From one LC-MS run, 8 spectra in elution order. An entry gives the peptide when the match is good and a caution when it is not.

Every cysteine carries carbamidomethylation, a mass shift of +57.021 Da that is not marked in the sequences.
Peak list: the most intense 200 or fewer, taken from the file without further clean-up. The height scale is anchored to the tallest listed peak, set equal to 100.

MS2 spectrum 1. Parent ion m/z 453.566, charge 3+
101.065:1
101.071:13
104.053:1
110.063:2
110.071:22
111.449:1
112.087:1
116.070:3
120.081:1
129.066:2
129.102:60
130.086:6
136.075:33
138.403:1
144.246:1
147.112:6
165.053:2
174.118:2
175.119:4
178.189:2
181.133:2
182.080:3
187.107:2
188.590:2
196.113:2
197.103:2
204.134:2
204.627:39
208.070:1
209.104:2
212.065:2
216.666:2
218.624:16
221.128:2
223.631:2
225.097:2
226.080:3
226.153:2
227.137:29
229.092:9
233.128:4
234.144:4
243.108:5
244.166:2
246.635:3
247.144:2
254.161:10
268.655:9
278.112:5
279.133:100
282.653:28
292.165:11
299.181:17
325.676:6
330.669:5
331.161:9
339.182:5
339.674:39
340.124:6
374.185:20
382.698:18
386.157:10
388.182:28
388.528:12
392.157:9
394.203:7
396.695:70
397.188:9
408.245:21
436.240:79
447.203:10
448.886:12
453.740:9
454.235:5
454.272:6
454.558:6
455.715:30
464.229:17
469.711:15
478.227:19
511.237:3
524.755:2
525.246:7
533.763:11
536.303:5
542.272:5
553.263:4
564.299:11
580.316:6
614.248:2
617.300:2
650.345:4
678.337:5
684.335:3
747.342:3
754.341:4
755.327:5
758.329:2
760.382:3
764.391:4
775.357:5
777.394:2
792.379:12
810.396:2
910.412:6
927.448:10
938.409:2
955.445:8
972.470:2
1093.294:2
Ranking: {"RPHTLNSTSMSK": "favoured"}
Explained peaks: 104.053 immonium M; 110.071 immonium H; 112.087 immonium R-NH3; 129.102 y1-H2O; 130.086 y1-NH3; 147.112 y1; 187.107 b3-H2O(2+); 196.113 b3(2+); 234.144 y2; 246.635 b4(2+); 254.161 b2; 553.263 y5; 754.341 y7

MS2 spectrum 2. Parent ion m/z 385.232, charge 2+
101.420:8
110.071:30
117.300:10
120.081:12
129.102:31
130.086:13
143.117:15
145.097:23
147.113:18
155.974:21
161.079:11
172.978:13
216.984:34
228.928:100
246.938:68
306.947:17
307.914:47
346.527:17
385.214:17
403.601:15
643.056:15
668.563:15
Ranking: no reliable match

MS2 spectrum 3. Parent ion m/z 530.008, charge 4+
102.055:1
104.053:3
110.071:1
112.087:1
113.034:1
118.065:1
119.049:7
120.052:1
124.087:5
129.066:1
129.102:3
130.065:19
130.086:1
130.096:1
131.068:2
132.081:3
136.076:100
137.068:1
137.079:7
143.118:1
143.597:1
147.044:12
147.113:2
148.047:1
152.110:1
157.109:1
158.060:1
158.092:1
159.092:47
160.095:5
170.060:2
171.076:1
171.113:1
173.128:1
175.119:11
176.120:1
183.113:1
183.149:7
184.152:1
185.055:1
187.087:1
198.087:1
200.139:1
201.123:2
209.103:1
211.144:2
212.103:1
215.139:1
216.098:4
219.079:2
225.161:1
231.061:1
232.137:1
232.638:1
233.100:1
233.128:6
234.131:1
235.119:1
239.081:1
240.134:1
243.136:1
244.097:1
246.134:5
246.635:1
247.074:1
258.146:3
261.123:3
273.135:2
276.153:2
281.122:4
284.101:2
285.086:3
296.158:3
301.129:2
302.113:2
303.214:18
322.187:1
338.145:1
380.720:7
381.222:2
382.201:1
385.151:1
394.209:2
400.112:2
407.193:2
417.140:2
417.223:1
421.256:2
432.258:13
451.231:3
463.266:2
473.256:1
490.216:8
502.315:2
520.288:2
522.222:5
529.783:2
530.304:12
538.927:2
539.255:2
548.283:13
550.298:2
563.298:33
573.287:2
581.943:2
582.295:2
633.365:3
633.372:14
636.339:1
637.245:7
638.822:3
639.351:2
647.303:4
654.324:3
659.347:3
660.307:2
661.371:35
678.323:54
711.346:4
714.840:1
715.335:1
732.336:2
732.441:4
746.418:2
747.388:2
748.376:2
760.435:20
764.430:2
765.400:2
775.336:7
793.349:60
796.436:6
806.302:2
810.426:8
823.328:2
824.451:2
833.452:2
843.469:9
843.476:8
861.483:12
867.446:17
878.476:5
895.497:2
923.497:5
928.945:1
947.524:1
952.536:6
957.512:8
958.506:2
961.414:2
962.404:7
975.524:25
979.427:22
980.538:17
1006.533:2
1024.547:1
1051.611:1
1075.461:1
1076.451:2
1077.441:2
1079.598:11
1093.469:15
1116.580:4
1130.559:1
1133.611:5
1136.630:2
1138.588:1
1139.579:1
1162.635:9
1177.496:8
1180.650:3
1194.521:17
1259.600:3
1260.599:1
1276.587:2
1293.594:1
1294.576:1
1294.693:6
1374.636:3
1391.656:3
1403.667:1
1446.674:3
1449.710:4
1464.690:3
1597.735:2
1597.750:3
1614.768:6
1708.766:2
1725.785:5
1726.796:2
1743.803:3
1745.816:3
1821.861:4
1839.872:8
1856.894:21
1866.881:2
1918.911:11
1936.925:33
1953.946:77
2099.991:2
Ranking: none found

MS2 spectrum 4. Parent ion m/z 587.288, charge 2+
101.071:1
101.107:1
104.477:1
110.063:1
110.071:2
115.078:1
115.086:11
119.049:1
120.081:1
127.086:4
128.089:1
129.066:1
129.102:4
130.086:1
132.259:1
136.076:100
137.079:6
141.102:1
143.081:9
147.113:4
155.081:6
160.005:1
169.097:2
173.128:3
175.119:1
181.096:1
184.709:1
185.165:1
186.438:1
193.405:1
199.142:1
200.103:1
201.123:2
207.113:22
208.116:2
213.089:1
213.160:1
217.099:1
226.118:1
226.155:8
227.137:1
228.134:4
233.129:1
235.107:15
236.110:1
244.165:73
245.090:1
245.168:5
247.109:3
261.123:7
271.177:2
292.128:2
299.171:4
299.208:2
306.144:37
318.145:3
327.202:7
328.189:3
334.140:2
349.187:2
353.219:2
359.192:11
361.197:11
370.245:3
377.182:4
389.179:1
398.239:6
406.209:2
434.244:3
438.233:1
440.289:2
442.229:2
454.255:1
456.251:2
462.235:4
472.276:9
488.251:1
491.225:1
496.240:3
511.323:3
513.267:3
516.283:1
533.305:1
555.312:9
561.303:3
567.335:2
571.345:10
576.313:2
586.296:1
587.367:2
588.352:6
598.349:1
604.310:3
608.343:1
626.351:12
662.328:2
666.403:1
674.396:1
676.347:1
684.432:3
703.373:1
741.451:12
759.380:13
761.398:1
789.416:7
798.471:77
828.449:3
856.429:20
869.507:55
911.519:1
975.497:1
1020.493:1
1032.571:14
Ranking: no peptide assigned

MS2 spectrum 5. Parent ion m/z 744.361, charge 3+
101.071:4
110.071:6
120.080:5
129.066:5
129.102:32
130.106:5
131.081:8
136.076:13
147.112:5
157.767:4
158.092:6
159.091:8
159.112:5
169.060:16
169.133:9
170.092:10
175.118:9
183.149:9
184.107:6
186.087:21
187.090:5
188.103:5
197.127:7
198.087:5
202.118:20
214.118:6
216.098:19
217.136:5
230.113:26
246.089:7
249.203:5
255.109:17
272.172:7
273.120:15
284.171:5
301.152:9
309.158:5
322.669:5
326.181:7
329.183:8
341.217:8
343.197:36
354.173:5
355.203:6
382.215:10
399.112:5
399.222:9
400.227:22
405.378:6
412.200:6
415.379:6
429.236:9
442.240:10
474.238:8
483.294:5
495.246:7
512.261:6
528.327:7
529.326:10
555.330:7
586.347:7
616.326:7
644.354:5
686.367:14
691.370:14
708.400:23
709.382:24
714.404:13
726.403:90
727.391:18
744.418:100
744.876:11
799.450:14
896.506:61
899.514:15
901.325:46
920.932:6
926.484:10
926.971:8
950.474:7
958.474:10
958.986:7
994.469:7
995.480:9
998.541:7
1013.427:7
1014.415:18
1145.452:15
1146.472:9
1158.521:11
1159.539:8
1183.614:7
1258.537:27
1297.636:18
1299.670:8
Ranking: none found

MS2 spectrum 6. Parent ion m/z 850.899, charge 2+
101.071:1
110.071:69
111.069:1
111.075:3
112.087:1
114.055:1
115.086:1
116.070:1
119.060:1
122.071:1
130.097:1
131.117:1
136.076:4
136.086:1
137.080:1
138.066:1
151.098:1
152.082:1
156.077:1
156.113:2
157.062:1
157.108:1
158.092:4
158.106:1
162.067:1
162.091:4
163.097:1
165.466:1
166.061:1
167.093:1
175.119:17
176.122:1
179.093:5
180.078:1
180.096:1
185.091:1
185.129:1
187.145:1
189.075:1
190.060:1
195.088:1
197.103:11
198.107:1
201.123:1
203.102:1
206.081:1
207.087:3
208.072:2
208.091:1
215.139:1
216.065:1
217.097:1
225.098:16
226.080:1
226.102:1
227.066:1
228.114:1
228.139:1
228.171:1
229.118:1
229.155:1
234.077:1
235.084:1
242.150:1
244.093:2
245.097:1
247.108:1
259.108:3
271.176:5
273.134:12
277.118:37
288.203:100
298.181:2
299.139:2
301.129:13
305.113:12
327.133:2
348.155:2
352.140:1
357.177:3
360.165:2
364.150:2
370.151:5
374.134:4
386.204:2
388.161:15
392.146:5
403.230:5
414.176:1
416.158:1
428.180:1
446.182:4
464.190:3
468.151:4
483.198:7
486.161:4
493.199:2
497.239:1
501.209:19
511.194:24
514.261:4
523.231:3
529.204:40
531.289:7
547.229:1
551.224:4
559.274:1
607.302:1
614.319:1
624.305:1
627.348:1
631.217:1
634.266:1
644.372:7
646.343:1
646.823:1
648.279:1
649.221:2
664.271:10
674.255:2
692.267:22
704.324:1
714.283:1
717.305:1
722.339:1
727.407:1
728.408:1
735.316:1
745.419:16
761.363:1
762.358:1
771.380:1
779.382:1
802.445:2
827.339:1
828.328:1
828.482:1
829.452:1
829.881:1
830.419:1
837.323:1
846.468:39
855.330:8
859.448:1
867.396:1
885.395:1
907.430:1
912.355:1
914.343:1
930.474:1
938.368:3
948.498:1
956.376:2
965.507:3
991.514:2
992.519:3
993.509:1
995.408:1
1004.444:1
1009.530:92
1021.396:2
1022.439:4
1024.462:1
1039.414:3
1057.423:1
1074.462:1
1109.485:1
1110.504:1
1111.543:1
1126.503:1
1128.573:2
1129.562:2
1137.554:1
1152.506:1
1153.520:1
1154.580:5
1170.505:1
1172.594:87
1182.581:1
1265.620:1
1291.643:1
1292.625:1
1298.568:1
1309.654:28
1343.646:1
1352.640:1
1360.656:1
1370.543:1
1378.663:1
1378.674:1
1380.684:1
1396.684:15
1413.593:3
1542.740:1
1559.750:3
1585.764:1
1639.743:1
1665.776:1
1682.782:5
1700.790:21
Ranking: no confident match

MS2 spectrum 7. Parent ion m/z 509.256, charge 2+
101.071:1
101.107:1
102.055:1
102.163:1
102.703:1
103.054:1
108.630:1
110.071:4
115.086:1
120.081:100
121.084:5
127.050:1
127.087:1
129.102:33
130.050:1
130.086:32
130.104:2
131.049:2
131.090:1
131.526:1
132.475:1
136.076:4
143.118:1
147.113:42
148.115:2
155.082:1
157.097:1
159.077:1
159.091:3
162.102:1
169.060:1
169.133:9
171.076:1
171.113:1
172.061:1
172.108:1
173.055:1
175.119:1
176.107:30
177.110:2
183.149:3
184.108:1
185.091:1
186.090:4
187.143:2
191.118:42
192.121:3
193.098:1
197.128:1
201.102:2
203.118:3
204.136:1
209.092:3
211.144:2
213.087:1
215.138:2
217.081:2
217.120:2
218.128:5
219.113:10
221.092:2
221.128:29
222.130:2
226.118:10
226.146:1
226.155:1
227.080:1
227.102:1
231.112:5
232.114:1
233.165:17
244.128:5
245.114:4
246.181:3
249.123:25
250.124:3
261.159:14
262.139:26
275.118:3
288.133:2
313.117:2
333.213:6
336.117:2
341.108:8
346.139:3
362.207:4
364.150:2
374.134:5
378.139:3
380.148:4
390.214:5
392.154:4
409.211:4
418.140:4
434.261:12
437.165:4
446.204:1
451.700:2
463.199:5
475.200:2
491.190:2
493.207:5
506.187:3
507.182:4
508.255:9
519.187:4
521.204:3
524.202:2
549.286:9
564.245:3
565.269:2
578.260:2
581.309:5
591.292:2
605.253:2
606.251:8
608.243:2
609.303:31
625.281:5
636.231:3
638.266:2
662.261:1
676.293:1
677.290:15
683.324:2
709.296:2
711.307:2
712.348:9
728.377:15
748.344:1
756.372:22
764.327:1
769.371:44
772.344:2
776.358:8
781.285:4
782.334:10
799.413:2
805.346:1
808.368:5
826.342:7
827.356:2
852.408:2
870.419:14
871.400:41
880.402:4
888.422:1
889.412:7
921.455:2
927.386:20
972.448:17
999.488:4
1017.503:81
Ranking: unidentified

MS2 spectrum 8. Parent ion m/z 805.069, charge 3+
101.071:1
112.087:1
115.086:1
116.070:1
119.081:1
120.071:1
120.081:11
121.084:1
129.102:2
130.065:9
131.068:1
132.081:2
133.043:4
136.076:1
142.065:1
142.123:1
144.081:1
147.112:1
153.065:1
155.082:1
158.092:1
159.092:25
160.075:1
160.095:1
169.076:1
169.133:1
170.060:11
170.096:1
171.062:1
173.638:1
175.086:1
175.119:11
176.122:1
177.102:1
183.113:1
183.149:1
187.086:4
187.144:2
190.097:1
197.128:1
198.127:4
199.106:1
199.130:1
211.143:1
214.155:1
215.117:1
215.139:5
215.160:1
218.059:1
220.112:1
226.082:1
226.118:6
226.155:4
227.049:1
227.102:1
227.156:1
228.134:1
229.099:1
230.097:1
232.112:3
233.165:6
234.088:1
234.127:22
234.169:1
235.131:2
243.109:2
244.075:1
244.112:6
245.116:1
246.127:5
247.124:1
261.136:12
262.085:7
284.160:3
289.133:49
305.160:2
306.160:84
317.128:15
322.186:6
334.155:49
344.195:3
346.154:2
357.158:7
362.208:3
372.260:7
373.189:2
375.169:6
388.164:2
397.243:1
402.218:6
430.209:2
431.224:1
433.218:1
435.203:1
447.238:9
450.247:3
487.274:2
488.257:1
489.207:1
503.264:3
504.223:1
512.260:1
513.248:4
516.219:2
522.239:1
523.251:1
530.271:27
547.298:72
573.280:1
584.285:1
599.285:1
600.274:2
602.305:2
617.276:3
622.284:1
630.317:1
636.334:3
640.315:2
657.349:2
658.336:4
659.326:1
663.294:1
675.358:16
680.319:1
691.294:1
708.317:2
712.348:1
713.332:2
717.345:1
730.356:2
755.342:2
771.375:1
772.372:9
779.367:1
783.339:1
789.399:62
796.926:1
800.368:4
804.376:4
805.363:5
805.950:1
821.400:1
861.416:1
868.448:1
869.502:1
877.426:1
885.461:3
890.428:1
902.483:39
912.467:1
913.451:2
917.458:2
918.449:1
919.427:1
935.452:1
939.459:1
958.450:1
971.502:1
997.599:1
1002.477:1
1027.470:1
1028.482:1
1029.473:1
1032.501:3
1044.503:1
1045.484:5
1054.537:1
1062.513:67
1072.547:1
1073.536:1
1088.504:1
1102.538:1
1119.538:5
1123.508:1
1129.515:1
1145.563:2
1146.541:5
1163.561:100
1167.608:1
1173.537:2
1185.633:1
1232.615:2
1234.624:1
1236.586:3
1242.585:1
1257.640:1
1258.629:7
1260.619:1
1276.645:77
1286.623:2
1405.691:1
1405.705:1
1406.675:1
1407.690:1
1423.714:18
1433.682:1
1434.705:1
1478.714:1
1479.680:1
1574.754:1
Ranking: none found

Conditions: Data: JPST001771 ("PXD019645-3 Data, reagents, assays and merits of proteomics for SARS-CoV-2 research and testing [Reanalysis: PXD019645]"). Experimental condition: material: cells. enzyme=trypsin. The instrument in this experiment was Orbitrap Fusion Lumos.